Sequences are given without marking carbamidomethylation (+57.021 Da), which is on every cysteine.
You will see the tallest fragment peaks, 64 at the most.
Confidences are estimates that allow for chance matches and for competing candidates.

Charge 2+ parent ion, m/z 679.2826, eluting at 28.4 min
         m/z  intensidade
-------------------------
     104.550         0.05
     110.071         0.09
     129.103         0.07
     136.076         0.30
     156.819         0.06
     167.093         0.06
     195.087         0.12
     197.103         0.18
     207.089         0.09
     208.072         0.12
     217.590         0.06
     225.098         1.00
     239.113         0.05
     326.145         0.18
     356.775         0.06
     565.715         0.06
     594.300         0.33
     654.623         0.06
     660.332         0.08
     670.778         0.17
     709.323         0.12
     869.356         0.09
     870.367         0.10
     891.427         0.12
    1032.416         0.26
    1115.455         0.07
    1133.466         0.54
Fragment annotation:
mz,ion
594.30,y(4)
709.32,y(5)
869.36,y(6)
1032.42,y(7)
1133.47,y(8)
225.10,b(2)
326.15,b(3)
1115.46,y(8)-H2O
207.09,b(2)-H2O
197.10,a(2)
239.11,internal HT
110.07,immonium H
136.08,immonium Y
870.37,y(6) M+1
Interpretation: SHTYCDYRQQ (very high, 99%)
Molecular formula: C56H80N18O20S
Theoretical neutral mass: 1356.5517 Da
Intensity explained: 76%
Bonds covered: 5 of 9
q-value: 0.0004

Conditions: Seawater sequentially filtered (10, 3, 0.2 µm); 0.2 µm filter proteins extracted, TCA precipitated, SDS-PAGE separated into 20 gel slices, in-gel trypsin digestion; label-free LC-MS/MS on Q Exactive. Sample details: organism: bacterioplankton community (unclassified bacteria); material: seawater, 0.2-3 µm filter fraction (free-living bacteria); setting: coastal North Sea, 1 m depth, spring phytoplankton bloom; time: sampling day 7; time of day: 9 pm (late); fraction: gel slice 19. Protease used: trypsin. The mass spectrometer used was Q Exactive, with HCD as the fragmentation method.